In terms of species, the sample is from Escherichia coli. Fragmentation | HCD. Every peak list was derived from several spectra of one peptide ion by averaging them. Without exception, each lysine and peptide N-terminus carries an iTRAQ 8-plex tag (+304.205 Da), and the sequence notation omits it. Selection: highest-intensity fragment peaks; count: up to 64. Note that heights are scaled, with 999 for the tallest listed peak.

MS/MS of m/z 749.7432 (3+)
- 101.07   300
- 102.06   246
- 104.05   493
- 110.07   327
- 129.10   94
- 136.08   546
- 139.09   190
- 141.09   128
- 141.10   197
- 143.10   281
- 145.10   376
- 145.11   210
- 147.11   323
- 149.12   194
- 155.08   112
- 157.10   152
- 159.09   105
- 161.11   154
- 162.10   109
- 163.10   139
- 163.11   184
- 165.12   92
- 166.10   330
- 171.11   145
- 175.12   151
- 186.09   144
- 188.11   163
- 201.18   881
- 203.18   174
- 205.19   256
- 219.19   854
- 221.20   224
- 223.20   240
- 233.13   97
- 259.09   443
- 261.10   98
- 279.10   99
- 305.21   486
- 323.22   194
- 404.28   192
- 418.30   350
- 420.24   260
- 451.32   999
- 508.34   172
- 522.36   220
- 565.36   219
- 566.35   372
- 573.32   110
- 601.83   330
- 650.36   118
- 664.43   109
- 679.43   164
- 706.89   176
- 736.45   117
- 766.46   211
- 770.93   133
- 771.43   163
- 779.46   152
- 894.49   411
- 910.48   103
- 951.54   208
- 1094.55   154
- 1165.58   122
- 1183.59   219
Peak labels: 451.32 -> y1, 566.35 -> y2, 679.43 -> y3, 766.46 -> y4, 951.54 -> y6, 418.30 -> b1, 565.36 -> b2, 664.43 -> b3, 779.46 -> b4, 894.49 -> b5, 1183.59 -> b8, 1094.55 -> b7-H2O, 1165.58 -> b8-H2O, 101.07 -> Imm-Q, 104.05 -> Imm-M, 305.21 -> intact tag
ID: LFVDDMSAIGQSLDK
Reliability: confident, 99%
PTMs: only the fixed ones
Chemical formula: C85[13C]14H163N23[15N]2O31S
Calculated mass: 2246.2078 Da
Intensity explained: 32%
Bond coverage: 11 of 14
Stretches of unproven order: M6-A8, G10-Q11